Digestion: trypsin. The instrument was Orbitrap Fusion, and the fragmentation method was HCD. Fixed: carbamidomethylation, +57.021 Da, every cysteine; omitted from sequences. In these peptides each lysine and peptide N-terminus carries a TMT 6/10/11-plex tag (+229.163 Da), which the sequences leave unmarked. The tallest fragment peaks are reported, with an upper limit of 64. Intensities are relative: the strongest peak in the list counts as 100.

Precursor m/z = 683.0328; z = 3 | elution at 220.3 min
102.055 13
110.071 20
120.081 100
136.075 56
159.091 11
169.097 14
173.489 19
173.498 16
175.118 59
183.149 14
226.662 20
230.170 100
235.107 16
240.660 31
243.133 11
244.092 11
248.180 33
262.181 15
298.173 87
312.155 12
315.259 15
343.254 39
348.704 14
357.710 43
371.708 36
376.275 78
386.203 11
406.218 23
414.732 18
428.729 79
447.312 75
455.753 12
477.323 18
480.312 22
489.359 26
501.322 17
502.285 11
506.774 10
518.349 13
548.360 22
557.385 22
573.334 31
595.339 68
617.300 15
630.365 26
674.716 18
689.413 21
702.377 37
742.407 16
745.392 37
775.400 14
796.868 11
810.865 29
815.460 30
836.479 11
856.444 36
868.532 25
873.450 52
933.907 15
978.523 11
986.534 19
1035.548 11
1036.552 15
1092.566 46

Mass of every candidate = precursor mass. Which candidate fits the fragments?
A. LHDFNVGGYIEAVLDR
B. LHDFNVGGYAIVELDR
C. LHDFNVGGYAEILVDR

Answer: A

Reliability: 99%
Explained peaks: 102.06 (imm(E)) | 110.07 (imm(H)) | 120.08 (imm(F)) | 136.08 (imm(Y)) | 175.12 (y1) | 230.17 (tag ion) | 240.66 (b2^2) | 243.13 (IE internal) | 298.17 (b3^2) | 315.26 (a1) | 343.25 (b1) | 371.71 (b4^2) | 386.20 (y3-17) | 428.73 (b5^2) | 480.31 (b2) | 506.77 (b7^2) | 573.33 (y5) | 595.34 (b3) | 702.38 (y6) | 742.41 (b4) | 815.46 (y7) | 856.44 (b5) | 978.52 (y8) | 1035.55 (y9) | 1092.57 (y10)